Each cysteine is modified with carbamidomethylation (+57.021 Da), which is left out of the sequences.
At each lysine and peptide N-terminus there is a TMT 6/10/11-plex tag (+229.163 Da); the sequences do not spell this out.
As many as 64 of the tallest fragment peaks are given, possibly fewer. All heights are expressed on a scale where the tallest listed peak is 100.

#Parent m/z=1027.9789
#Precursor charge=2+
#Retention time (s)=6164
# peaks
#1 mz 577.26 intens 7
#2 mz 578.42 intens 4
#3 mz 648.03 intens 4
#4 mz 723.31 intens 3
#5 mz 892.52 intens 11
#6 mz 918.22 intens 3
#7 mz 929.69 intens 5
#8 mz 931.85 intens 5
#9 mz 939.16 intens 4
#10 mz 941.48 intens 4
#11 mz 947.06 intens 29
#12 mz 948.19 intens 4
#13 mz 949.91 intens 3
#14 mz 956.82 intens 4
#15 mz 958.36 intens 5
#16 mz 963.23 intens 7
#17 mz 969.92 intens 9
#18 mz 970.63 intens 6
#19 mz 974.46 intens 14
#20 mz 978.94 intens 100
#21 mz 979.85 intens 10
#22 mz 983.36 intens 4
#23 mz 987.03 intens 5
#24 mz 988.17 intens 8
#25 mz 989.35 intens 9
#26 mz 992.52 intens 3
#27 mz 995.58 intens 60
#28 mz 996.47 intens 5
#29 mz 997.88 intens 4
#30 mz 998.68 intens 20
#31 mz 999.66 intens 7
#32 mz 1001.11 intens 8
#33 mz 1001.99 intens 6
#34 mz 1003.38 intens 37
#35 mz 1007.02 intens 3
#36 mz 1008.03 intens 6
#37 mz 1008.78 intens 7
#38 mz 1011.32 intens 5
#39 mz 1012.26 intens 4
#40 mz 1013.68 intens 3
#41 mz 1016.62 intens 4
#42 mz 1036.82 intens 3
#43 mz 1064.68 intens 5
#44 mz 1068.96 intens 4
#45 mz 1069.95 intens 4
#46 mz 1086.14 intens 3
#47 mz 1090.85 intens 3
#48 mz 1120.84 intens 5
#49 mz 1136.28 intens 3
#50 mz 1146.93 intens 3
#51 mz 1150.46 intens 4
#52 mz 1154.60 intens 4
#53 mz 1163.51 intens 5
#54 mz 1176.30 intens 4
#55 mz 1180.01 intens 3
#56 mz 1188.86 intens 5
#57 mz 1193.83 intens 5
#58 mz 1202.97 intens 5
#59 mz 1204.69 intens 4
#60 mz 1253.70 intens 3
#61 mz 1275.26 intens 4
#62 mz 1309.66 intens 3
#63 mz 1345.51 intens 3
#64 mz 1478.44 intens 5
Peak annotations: 577.26 y3 | 892.52 y6 | 1154.60 y8 | 1163.51 b8 | 1478.44 b11 | 989.35 y7-H2O | 1345.51 b10-H2O | 978.94 parent-H3PO4++ | 578.42 y3 isotope
Assignment: GGLYNS(ph)M(ox)DSLDSNK, fair, 65%; GGLY(ph)NSM(ox)DSLDSNK, speculative, 25%
The peaks do not settle the modification site.
Taxon: Mus musculus
Neutral mass: 2053.943 Da

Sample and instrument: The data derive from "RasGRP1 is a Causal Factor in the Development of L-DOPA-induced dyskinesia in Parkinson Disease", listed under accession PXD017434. Species: Mus musculus. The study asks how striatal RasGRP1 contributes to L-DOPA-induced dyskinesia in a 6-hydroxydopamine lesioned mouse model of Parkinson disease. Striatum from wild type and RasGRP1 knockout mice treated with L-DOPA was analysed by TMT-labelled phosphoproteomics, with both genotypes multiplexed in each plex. Recorded for this sample: material: striatum; treatment: L-DOPA; extract: phosphopeptide enrichment (Fe-NTA). The protease here was trypsin. MS2 spectra: CID, acquired on Orbitrap Fusion. Fragment masses are of low resolution, good to about 0.5 m/z.